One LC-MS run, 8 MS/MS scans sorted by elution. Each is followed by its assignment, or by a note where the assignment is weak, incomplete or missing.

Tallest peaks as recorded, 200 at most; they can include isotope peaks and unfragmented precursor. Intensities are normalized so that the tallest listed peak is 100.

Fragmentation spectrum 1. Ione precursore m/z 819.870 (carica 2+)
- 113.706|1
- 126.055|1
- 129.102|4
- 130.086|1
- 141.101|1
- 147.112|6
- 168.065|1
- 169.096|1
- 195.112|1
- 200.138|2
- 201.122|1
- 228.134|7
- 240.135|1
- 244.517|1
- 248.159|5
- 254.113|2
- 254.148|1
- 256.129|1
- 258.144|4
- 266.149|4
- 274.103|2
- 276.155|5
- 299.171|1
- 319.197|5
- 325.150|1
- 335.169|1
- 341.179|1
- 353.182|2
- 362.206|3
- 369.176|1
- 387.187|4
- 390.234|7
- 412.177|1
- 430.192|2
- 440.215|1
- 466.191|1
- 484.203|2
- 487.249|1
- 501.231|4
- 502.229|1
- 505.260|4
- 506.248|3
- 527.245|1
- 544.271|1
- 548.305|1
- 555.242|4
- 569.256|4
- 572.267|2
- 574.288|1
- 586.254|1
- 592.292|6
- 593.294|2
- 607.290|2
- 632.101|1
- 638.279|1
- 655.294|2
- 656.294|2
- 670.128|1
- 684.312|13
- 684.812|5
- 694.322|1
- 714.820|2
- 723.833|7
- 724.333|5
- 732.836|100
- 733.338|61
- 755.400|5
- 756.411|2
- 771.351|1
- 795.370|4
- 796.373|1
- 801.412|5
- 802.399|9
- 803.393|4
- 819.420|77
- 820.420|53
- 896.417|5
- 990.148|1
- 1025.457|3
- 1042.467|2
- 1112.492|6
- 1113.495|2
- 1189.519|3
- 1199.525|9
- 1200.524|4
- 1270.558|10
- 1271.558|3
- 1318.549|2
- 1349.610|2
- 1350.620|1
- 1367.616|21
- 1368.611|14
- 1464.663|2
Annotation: 129.102 [y1-18], 130.086 [y1-17], 141.101 [int. PA-28], 147.112 [y1], 169.096 [int. PA], 195.112 [int. PP], 254.113 [b3-18], 256.129 [int. PAS], 258.144 [y2-18], 266.149 [int. PPA], 276.155 [y2], 341.179 [a4], 353.182 [int. SPPA], 369.176 [b4], 387.187 [y3-18], 440.215 [b5], 506.248 [y4], 527.245 [b6], 569.256 [int. PPASSE], 607.290 [y5], 684.312 [y13^2], 684.812 [y13^2 13C], 694.322 [y6], 723.833 [y14-18^2], 724.333 [y14-18^2 13C], 732.836 [y14^2], 733.338 [y14^2 13C], 795.370 [y7], 796.373 [y7 13C], 896.417 [y8], 1025.457 [y9], 1112.492 [y10], 1113.495 [y10 13C], 1199.525 [y11], 1200.524 [y11 13C], 1270.558 [y12], 1271.558 [y12 13C], 1349.610 [y13-18], 1350.620 [y13-18 13C], 1367.616 [y13], 1368.611 [y13 13C], 1464.663 [y14]
Peptide: SSPPASSETTSTTEEK (prob. 0.75)

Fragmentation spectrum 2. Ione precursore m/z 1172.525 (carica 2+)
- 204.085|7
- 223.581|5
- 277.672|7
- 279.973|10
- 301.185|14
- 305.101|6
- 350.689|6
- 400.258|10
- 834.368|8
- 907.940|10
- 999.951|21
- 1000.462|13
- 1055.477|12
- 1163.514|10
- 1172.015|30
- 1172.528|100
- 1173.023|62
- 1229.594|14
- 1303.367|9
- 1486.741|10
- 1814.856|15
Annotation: 301.185 [y3], 400.258 [y4], 834.368 [b15-18^2], 1055.477 [y19-17^2], 1163.514 [parent-17^2], 1229.594 [y11], 1486.741 [y13]
Peptide: TDEPSPDDKEAENKEEEVGPK as its M+1 isotope (prob. 0.55)

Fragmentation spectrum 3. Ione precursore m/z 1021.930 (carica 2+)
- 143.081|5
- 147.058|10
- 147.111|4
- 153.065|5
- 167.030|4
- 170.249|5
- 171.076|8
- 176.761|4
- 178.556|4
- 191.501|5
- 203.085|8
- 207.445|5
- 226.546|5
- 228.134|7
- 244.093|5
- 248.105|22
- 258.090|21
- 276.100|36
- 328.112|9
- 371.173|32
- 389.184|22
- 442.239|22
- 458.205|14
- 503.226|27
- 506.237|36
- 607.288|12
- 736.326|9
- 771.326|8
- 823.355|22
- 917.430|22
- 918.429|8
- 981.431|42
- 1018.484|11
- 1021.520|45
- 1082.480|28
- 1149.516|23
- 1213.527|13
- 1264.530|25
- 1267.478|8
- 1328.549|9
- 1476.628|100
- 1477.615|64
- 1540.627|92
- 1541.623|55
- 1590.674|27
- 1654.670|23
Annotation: 147.058 [a1], 228.134 [int. LN], 248.105 [a2], 258.090 [b2-18], 276.100 [b2], 328.112 [int. PDD], 371.173 [b3-18], 389.184 [b3], 442.239 [y4-64], 503.226 [b4], 506.237 [y4], 607.288 [y5], 736.326 [y6], 823.355 [y7], 917.430 [y9-64], 918.429 [y9-64 13C], 981.431 [y9], 1018.484 [y10-64], 1082.480 [y10], 1149.516 [y11-64], 1213.527 [y11], 1328.549 [y12], 1476.628 [y14-64], 1540.627 [y14], 1541.623 [y14 13C], 1590.674 [y15-64], 1654.670 [y15]
Peptide: C(+71.04)TLNPDDMTGTSETPM(+15.99)SR (prob. 0.70)

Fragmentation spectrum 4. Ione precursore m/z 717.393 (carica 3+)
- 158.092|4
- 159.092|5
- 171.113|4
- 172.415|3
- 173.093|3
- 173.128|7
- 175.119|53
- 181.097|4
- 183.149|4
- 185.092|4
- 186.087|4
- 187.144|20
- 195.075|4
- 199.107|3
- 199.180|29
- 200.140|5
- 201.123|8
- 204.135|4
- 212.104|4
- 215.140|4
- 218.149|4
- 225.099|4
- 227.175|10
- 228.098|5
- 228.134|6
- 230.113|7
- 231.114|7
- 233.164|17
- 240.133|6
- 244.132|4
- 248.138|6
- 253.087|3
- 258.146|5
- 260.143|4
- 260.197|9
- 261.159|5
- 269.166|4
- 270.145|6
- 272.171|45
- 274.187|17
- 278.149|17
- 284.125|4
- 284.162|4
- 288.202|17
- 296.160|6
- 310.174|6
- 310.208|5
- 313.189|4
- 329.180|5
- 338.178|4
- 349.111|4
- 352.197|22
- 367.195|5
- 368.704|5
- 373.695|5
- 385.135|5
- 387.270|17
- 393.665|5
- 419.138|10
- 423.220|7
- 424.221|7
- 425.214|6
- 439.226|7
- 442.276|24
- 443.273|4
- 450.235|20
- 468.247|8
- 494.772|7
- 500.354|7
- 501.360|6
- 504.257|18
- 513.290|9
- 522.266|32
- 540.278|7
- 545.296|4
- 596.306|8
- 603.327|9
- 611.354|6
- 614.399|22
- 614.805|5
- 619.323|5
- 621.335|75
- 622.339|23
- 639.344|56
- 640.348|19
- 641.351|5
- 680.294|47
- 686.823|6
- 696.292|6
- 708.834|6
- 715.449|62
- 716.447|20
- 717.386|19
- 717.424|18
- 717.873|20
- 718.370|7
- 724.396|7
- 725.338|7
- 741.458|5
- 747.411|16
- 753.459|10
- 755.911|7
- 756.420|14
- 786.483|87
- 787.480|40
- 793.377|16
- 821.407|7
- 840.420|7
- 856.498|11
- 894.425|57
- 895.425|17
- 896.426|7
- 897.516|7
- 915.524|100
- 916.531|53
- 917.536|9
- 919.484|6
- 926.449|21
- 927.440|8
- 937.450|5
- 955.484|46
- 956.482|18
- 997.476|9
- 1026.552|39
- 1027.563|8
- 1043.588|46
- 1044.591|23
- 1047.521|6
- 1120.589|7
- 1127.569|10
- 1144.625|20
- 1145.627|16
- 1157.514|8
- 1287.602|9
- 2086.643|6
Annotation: 158.092 [y1-17], 171.113 [int. PT-28], 173.093 [int. TA], 173.128 [int. TV-28], 175.119 [y1], 181.097 [int. PT-18], 187.144 [a2], 199.107 [int. PT], 199.180 [int. LL-28], 200.140 [int. NL-28], 201.123 [int. TV], 212.104 [int. TQ-18], 215.140 [b2], 225.099 [int. HS], 227.175 [int. LL], 228.134 [int. NL], 230.113 [int. TQ], 270.145 [int. PTA], 274.187 [y2], 278.149 [int. PPT-18], 296.160 [int. PPT], 329.180 [int. TNL], 352.197 [b3], 367.195 [int. PPTA], 368.704 [b7^2], 387.270 [y3], 425.214 [int. HSTV], 439.226 [b4], 468.247 [int. PPTAT], 500.354 [y4], 501.360 [y4 13C], 513.290 [y9-18^2], 522.266 [b5-18], 540.278 [b5], 596.306 [int. PPTATQ], 611.354 [a6], 614.399 [y5], 621.335 [b6-18], 622.339 [b6-18 13C], 639.344 [b6], 640.348 [b6 13C], 641.351 [b6 13C2], 715.449 [y6], 716.447 [y6 13C], 747.411 [y14-17^2], 755.911 [y14^2], 786.483 [y7], 787.480 [y7 13C], 897.516 [y8-18], 915.524 [y8], 916.531 [y8 13C], 917.536 [y8 13C2], 1026.552 [y9-17], 1027.563 [y9-17 13C], 1043.588 [y9], 1044.591 [y9 13C], 1144.625 [y10], 1145.627 [y10 13C]
Peptide: TLHSTVPPTATQEATNLLVR as its M+1 isotope (prob. 0.99)
Mods: none
Formula: C93H157N27O31
Source protein: DOCK9_10_11 (MEDL_69289, A0A8S3VSX7)
Organism: Mytilus edulis
Order not shown by the fragments: T1-L2, P8-A10

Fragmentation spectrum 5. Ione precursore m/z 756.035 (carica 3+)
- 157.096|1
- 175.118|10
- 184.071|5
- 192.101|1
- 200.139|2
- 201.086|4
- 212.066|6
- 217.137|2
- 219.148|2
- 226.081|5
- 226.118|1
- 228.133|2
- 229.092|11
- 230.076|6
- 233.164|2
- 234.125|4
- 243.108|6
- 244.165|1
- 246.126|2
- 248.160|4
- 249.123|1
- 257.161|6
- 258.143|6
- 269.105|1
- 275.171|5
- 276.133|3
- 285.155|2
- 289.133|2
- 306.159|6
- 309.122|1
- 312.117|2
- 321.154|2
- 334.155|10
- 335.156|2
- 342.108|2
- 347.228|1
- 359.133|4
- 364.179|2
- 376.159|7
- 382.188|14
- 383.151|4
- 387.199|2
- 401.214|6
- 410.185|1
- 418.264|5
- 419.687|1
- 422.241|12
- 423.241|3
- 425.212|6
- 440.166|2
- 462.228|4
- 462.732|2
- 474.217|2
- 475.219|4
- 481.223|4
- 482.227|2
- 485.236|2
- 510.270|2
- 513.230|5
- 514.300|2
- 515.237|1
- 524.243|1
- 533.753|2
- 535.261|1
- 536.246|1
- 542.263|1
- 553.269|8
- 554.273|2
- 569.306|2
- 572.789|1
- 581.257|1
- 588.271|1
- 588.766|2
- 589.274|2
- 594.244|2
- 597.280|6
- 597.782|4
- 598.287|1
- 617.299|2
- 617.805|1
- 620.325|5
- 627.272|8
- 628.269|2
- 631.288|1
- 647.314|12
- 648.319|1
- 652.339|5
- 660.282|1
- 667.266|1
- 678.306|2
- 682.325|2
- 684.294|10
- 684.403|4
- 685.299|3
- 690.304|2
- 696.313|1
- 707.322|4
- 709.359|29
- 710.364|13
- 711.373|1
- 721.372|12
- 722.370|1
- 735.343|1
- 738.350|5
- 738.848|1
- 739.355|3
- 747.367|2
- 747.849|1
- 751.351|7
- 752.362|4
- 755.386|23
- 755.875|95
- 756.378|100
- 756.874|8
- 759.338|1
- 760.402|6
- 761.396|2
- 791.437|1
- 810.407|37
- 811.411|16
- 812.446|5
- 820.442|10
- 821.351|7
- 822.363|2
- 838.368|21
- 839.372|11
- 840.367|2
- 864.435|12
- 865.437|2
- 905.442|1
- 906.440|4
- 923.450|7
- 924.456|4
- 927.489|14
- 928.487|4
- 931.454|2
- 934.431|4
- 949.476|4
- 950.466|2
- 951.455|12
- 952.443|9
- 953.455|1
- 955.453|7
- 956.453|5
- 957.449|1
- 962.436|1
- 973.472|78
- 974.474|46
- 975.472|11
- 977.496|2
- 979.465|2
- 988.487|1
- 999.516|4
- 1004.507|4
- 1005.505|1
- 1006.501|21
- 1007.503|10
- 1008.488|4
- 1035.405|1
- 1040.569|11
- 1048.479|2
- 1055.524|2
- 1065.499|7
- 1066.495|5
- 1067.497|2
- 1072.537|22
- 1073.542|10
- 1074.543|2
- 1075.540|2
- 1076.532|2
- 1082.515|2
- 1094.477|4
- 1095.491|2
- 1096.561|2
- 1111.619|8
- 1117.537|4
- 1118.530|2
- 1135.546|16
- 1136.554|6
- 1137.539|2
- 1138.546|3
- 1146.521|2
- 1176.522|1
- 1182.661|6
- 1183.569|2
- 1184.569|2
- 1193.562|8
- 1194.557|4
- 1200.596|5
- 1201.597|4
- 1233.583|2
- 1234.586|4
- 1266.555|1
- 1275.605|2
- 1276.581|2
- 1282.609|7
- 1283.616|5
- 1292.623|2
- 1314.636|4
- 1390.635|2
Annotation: 157.096 [int. GV], 175.118 [y1], 200.139 [int. IN-28], 217.137 [a2], 228.133 [int. IN], 243.108 [int. NQ], 258.143 [int. TGV], 269.105 [int. HM], 285.155 [int. GIN], 321.154 [y2-17], 364.179 [b3-18], 382.188 [b3], 383.151 [int. HMN], 419.687 [b8^2], 425.212 [y3], 440.166 [int. HMNG], 485.236 [a4], 513.230 [b4], 524.243 [b10-18^2], 535.261 [y4-18], 536.246 [y4-17], 553.269 [y4], 554.273 [y4 13C], 588.271 [b11-18^2], 588.766 [b11-17^2], 597.280 [b11^2], 597.782 [b11^2 13C], 598.287 [b11^2 13C2], 627.272 [b5], 652.339 [y5], 667.266 [b6-17], 684.294 [b6], 685.299 [b6 13C], 709.359 [y6], 710.364 [y6 13C], 711.373 [y6 13C2], 810.407 [y7], 811.411 [y7 13C], 838.368 [b8], 839.372 [b8 13C], 923.450 [a9], 924.456 [a9 13C], 934.431 [b9-17], 951.455 [b9], 955.453 [y8-18], 956.453 [y8-18 13C], 957.449 [y8-18 13C2], 973.472 [y8], 974.474 [y8 13C], 975.472 [y8 13C2], 1065.499 [b10], 1066.495 [b10 13C], 1067.497 [b10 13C2], 1072.537 [y9], 1073.542 [y9 13C], 1074.543 [y9 13C2], 1075.540 [y9 13C3], 1176.522 [b11-17], 1183.569 [y10-17], 1184.569 [y10-17 13C], 1193.562 [b11], 1194.557 [b11 13C], 1200.596 [y10], 1201.597 [y10 13C], 1292.623 [b12], 1314.636 [y11]
Peptide: MLHMNGPGINQVYTGVQSYR as its M+1 isotope (prob. 0.99)
Mods: none
Formula: C98H153N29O29S2
Source protein: Uncharacterized protein (MEDL_53977, A0A8S3UH89)
Organism: Mytilus edulis
Order not shown by the fragments: M1-H3, P7-G8, S18-Y19

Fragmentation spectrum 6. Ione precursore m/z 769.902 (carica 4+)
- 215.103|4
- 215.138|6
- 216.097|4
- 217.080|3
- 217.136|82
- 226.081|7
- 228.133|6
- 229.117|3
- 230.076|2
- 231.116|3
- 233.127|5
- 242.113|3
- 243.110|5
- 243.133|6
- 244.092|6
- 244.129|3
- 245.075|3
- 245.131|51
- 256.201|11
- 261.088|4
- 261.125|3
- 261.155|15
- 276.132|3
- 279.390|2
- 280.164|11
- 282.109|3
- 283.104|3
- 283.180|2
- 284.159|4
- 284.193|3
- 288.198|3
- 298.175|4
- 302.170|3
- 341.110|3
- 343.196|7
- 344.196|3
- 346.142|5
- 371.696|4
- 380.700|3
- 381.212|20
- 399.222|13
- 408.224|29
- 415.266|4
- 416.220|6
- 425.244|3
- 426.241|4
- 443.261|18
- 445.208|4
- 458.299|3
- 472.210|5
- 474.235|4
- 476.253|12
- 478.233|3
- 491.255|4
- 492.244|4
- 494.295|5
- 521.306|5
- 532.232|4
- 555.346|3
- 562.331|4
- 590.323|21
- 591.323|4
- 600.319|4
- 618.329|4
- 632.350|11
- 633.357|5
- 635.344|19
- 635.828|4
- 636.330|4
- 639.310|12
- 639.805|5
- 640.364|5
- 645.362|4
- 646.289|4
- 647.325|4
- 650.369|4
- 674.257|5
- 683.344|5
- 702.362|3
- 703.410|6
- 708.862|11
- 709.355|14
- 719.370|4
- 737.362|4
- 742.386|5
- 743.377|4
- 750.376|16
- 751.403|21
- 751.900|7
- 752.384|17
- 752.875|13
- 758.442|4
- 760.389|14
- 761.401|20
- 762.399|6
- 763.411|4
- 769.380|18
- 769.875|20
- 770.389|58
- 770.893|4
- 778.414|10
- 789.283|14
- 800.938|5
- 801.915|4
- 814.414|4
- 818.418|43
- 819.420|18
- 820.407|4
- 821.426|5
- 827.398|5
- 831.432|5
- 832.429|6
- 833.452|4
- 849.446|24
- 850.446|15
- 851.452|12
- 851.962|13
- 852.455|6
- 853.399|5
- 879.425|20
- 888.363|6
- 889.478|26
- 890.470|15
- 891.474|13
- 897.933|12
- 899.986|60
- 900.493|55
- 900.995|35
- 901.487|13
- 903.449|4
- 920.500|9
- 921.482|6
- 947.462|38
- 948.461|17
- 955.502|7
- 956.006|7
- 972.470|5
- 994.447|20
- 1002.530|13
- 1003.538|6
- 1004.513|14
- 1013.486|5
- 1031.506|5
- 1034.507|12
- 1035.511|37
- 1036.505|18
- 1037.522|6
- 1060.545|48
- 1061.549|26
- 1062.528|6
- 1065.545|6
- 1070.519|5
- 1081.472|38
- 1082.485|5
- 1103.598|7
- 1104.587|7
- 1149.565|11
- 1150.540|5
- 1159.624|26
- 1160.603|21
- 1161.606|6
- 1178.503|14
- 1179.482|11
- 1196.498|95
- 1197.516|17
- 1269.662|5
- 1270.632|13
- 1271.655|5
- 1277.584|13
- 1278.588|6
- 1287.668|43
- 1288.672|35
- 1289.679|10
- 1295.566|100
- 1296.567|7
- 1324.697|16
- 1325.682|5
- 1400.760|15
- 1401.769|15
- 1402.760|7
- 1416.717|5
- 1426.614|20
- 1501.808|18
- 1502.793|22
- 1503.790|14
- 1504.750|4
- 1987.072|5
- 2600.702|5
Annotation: 244.129 [int. TAA], 280.164 [int. PTV-18], 284.159 [int. TVT-18], 298.175 [int. PTV], 302.170 [int. TVT], 343.196 [int. TIQ], 380.700 [b7-18^2], 399.222 [int. PTVT], 415.266 [a4], 416.220 [b8-18^2], 425.244 [b4-18], 426.241 [b4-17], 443.261 [b4], 474.235 [y8^2], 476.253 [y4], 562.331 [a5], 590.323 [b5], 591.323 [b5 13C], 600.319 [y16^3], 632.350 [y5], 633.357 [y5 13C], 635.344 [y11-18^2], 635.828 [y11-17^2], 636.330 [y11-17^2 13C], 639.310 [b12^2], 640.364 [int. PTVTIQ], 719.370 [y19^3], 743.377 [y6-18], 751.403 [y13^2], 751.900 [y13^2 13C], 760.389 [b7-18], 761.401 [y6], 762.399 [y6 13C], 778.414 [b7], 800.938 [y14^2], 818.418 [y7], 819.420 [y7 13C], 831.432 [b8-18], 832.429 [b8-17], 849.446 [b8], 850.446 [b8 13C], 851.452 [b8 13C2], 852.455 [b8 13C3], 899.986 [y16^2], 900.493 [y16^2 13C], 900.995 [y16^2 13C2], 903.449 [b9-17], 920.500 [b9], 947.462 [y8], 948.461 [y8 13C], 955.502 [y17-17^2], 956.006 [y17-17^2 13C], 1035.511 [b10], 1036.505 [b10 13C], 1060.545 [y9], 1061.549 [y9 13C], 1149.565 [b11], 1159.624 [y10], 1269.662 [y11-18], 1270.632 [y11-17], 1287.668 [y11], 1288.672 [y11 13C], 1289.679 [y11 13C2], 1400.760 [y12], 1401.769 [y12 13C], 1402.760 [y12 13C2], 1501.808 [y13]
Peptide: KSQVFSTAADNQPTVTIQVLEGERPMTK as its M+1 isotope (prob. 0.98)
Mods: none
Formula: C132H219N37O45S
Source protein: HSPA5 (MEDL_40066, A0A8S3T5E1)
Organism: Mytilus edulis
Order not shown by the fragments: K1-V4, S6-T7, P13-T14, P25-K28

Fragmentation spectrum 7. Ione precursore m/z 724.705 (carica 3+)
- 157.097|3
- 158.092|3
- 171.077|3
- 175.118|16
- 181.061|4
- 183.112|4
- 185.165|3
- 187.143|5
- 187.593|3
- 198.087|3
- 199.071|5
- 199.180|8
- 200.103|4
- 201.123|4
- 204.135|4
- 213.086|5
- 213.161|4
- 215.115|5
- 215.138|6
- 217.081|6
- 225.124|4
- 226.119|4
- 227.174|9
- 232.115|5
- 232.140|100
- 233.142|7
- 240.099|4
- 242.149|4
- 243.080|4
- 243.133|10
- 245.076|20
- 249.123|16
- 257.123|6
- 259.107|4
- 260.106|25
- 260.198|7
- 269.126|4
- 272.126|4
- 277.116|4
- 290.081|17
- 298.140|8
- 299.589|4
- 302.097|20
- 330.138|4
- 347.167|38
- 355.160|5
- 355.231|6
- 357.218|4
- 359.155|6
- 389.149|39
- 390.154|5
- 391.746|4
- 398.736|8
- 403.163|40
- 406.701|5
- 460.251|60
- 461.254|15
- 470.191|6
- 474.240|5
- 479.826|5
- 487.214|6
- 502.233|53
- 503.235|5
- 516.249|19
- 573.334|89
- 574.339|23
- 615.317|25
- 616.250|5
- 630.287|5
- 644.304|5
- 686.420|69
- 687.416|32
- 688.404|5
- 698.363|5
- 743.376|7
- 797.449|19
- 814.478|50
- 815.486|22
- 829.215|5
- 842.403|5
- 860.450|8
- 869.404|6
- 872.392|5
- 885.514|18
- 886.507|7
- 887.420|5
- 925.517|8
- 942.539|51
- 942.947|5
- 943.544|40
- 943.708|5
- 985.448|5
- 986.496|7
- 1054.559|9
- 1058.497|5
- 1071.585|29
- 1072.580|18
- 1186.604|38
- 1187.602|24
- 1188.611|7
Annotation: 157.097 [int. GV], 158.092 [y1-17], 175.118 [y1], 185.165 [int. LV-28], 199.180 [int. LL-28], 200.103 [int. AQ], 213.161 [int. LV], 215.115 [y2-17], 217.081 [int. DE-28], 227.174 [int. LL], 232.140 [y2], 233.142 [y2 13C], 242.149 [int. QL], 245.076 [int. DE], 257.123 [int. GAQ], 260.106 [b2], 272.126 [int. GVD], 302.097 [int. DEG], 330.138 [y3-17], 347.167 [y3], 355.231 [int. QLL], 359.155 [int. SGVD], 398.736 [y7-18^2], 403.163 [b3], 460.251 [y4], 461.254 [y4 13C], 516.249 [b4], 573.334 [y5], 574.339 [y5 13C], 615.317 [b5], 686.420 [y6], 743.376 [b6], 797.449 [y7-17], 814.478 [y7], 815.486 [y7 13C], 885.514 [y8], 887.420 [b8], 925.517 [y9-17], 942.539 [y9], 943.544 [y9 13C], 986.496 [b9], 1054.559 [y10-17], 1071.585 [y10], 1072.580 [y10 13C], 1186.604 [y11], 1187.602 [y11 13C], 1188.611 [y11 13C2]
Peptide: VC(+57.02)E(+14.02)LVQSGVDEGAQLLLDGR (prob. 0.85)
Mods: carbamidomethylation on C2 and methylation on E3
Formula: C91H154N26O33S
Order not shown by the fragments: V1-C2, S7-G8

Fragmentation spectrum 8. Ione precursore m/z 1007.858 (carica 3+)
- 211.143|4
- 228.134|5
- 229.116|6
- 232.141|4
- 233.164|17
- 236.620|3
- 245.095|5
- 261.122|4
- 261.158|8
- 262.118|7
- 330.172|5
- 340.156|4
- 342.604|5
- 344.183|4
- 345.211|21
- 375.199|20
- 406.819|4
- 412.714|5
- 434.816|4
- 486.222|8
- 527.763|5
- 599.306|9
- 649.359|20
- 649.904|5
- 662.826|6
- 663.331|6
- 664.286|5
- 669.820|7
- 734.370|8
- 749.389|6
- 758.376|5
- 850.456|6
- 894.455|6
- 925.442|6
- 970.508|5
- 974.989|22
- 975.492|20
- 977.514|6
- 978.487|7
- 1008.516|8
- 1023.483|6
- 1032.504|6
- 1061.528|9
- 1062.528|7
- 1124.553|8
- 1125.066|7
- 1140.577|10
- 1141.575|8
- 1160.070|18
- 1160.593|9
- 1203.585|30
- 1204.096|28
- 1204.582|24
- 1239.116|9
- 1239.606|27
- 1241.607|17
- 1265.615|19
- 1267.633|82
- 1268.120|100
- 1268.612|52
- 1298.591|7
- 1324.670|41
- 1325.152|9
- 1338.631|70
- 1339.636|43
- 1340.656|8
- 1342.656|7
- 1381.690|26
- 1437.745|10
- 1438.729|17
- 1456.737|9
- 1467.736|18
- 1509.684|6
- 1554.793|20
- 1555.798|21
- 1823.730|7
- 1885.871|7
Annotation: 229.116 [b2], 330.172 [a3], 340.156 [b3-18], 345.211 [y3], 486.222 [b4], 599.306 [b5], 662.826 [b11-18^2], 663.331 [b11-17^2], 669.820 [y11^2], 894.455 [y7], 977.514 [b8], 1023.483 [y8], 1140.577 [b9], 1141.575 [b9 13C], 1241.607 [b10], 1324.670 [b11-18], 1338.631 [y11], 1339.636 [y11 13C], 1342.656 [b11], 1437.745 [b24^2], 1438.729 [b12-17], 1554.793 [b13], 1555.798 [b13 13C]
Peptide: DIEQILHQYTTLVKPAFEEFC(+57.02)LPTK as its M+1 isotope (prob. 0.99)
Mods: carbamidomethylation on C21
Formula: C139H214N32O41S
Source protein: uridine/cytidine kinase (MEDL_49020, A0A8S3TYV2)
Organism: Mytilus edulis
Order not shown by the fragments: D1-I2, E3-Q4, L6-Q8, L12-V13, P15-F17, E19-L22, P23-T24

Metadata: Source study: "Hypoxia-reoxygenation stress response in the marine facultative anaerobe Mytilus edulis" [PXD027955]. Species: Mytilus edulis. Sample details: material: digestive gland mitochondria; extract: phosphoprotein enrichment; treatment: hypoxia-reoxygenation (10 min anoxia, 15 min reoxygenation). Peptides were generated by digestion with trypsin. What were the spectra measured on? Q Exactive.